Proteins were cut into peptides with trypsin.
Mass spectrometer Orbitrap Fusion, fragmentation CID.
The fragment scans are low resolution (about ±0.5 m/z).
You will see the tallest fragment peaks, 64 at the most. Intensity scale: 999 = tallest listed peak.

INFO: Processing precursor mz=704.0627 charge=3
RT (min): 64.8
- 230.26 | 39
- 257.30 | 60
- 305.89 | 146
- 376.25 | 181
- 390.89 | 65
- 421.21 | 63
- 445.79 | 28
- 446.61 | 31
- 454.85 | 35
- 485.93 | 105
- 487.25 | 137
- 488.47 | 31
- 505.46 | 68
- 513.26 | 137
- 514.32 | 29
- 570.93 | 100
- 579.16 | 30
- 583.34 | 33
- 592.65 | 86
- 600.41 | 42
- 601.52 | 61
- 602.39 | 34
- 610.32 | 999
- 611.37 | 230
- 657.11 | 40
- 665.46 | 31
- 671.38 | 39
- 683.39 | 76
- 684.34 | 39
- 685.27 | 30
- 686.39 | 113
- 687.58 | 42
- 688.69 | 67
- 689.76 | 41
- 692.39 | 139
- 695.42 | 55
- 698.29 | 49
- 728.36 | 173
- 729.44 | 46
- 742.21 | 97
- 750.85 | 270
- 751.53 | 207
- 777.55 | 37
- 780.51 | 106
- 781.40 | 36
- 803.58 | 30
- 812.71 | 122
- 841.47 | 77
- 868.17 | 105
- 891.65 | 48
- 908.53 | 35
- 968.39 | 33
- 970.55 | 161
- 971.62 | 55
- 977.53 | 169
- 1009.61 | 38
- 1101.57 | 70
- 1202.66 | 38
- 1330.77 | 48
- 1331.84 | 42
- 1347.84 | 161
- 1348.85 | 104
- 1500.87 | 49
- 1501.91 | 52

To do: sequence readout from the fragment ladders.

Precursor (3+) at m/z 704.0627: neutral mass 2109.166 Da.

y series from the C-terminal end, starting value H2O + H+ (19.018):
y1 376.25: +357.23 = K(+229.16)
y2 513.26: +137.01 = H
y3 610.32: +97.06 = P
y ion 780.51: +170.19 = maybe A + V, or G + L/I; order not shown
y ion 908.53: +128.02 = Q
y ion 1009.61: +101.08 = T
Subtracting the last y ion from MH+: 1100.56 = a gap, left open

Here is the b series, read from the N-terminus and starting from a proton (1.007):
b ion 487.25: +486.24 = maybe A + W, or C(+57.02) + P, or E + Q, or R + T, after taking off the terminal +229.16; order not shown
b ion 600.41: +113.16 = L/I
b ion 728.36: +127.95 = Q
b ion 841.47: +113.11 = L/I
b ion 970.55: +129.08 = E
b ion 1101.57: +131.02 = M
b ion 1202.66: +101.09 = T
b ion 1330.77: +128.11 = Q
b ion 1500.87: +170.10 = maybe A + V, or G + L/I; order not shown
Step from the last b ion to MH+ less water: 591.29 = a gap, left open

What the steps support is <486.24>LQLEMTQ<170.10>PHK[TMT6plex]; they leave the rest open. Read L as L or I.

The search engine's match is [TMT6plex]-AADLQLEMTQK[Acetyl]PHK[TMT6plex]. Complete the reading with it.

Gap 486.24 -> [TMT6plex]-AAD (486.264)
Gap 170.10 -> K[Acetyl] (170.106)
The whole peptide comes to 2109.166 Da, against 2109.166 measured.

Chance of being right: 99%
Matched peaks: y2++ = 257.30 | y3++ = 305.89 | y1+ = 376.25 | y4++ = 390.89 | y5++ = 454.85 | b7++ = 485.93 | b3+ = 487.25 | y6++ = 505.46 | y2+ = 513.26 | y2+ isotope = 514.32 | y7++ = 570.93 | b9-H2O++ = 592.65 | b4+ = 600.41 | y3+ = 610.32 | y3+ isotope = 611.37 | y9++ = 692.39 | b5+ = 728.36 | b5+ isotope = 729.44 | b11-H2O++ or b11-NH3++ = 742.21 | b11++ = 750.85 | y4+ = 780.51 | y4+ isotope = 781.40 | y11-H2O++ = 803.58 | y11++ = 812.71 | b6+ = 841.47 | b13++ = 868.17 | y5+ = 908.53 | b7+ = 970.55 | b7+ isotope = 971.62 | y6+ = 1009.61 | b8+ = 1101.57 | b9+ = 1202.66 | b10+ = 1330.77 | b10+ isotope = 1331.84 | b11+ = 1500.87 | b11+ isotope = 1501.91